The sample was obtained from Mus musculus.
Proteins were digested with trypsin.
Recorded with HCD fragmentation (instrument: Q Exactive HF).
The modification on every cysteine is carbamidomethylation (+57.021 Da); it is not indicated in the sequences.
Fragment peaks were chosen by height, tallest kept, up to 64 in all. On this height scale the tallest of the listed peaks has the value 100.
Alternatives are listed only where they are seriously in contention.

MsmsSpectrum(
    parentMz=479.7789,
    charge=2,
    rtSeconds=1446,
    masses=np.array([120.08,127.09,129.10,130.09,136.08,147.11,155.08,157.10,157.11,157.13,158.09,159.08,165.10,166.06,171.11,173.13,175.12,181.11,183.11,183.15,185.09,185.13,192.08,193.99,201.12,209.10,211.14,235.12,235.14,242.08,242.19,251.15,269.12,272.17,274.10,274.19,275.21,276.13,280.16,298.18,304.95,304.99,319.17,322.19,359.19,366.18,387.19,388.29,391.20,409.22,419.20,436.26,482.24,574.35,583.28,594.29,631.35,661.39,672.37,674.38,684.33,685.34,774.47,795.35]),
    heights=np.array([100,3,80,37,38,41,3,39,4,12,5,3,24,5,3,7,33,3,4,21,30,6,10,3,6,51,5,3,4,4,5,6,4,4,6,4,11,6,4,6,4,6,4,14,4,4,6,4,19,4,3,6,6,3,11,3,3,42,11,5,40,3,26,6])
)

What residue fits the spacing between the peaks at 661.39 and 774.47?
The gap is 113.08, which matches leucine or isoleucine (L/I), residue mass 113.08.

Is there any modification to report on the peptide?
No.

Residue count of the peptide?
9 residues.

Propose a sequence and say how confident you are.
{"SPLSADLKK": "99%"}

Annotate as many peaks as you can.
y1-H2O = 129.10 | y1-NH3 = 130.09 | y1 = 147.11 | a2 = 157.10 | b2 = 185.09 | internal SAD = 274.10 | y2 = 275.21 | b3-H2O = 280.16 | b3 = 298.18 | internal LSAD = 387.19 | y3 = 388.29 | y8++ = 436.26 | y5 = 574.35 | y6 = 661.39 | y7 = 774.47
Probable co-eluting peptide: FQTTYGSR, 2+, precursor 480.23. Ions: y1 = 175.12 | b2 = 276.13 | y3 = 319.17 | y4 = 482.24 | y5 = 583.28 | y6 = 684.33